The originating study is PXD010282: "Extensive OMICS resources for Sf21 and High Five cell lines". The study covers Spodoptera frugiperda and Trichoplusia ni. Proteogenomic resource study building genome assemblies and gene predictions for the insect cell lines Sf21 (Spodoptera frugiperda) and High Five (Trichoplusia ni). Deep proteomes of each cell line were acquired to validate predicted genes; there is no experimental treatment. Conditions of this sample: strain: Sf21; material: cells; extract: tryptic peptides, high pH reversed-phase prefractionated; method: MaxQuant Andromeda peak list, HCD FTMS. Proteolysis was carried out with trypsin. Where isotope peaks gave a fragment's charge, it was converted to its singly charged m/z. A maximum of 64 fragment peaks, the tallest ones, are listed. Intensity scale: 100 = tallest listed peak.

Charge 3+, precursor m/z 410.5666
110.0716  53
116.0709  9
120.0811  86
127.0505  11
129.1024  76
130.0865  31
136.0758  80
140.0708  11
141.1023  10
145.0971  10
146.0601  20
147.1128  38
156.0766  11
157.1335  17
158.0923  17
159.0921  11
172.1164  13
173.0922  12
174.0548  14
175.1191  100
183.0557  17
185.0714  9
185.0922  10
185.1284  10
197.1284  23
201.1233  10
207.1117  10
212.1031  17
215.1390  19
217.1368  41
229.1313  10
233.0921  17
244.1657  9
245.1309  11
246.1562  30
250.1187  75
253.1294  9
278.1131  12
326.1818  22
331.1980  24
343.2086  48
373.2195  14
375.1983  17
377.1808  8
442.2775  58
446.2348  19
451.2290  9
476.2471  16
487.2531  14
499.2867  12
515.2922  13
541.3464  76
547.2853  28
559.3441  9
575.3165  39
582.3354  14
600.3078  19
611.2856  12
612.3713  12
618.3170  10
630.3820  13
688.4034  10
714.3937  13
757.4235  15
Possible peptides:
* KLEAGLATAEAR, 99%
PTMs: none; Theoretical neutral mass: 1228.6776 Da; Share of listed intensity explained: 18%; Cleavages seen: 7 of 11; Protein: Uncharacterized protein LOC118264379 (LOC118264379, A0A9R0E9D5); Position in protein: 379-390; Organism: Spodoptera frugiperda; Precursor neutral mass: 1228.678 Da; Residues the ladder does not order: K1-G5
Marked peaks:
y1-NH3	158.0923
y1	175.1191
y2-NH3	229.1313
y2	246.1562
y3	375.1983
y4	446.2348
b5	499.2867
y5	547.2853
y6-H2O	600.3078
b6	612.3713
y6	618.3170